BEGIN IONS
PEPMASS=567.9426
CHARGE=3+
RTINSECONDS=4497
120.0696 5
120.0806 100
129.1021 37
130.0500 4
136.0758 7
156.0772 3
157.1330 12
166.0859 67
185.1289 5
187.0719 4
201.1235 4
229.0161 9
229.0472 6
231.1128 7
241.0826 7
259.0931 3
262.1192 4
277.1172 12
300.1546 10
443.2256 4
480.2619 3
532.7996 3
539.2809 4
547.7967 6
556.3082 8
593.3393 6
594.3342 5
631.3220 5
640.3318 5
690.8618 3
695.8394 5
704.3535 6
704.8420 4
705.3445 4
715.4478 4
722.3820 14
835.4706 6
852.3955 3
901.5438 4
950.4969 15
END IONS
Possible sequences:
- KNAELKFNFGEEEF (90%)
Modified residues: none; Elemental formula: C78H112N18O25; Error: +0.8 ppm; Intensity explained: 54%; Bonds covered: 4 of 13; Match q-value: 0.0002; From protein: ATP-dependent RNA helicase DDX1 (DDX1, Q92499); Position in protein: 234-247; Organism: Homo sapiens; Measured neutral mass: 1700.806 Da; Order not fixed by the main ion series: K1-E4, K6-E12
Ion assignments: 120.0806 -> imm. F | 166.0859 -> y(1) | 187.0719 -> internal GE | 241.0826 -> internal EE-18 | 259.0931 -> internal EE | 262.1192 -> internal FN | 277.1172 -> y(2)-18 | 443.2256 -> b(4) | 539.2809 -> b(5)-17 | 556.3082 -> b(5) | 631.3220 -> b(11)-17^2 | 695.8394 -> b(12)-17^2 | 704.3535 -> b(12)^2

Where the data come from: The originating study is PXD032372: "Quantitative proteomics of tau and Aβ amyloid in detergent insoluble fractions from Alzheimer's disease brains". Sample source (organism): Homo sapiens. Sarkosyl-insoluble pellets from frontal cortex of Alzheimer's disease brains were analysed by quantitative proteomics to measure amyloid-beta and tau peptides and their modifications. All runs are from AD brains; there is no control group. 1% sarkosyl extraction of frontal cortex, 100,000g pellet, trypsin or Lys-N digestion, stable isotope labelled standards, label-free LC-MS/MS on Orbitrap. Recorded for this sample: material: frontal cortex; clinical group: Alzheimer's disease. For digestion, Lys-N was used. Measured on Orbitrap Eclipse (HCD).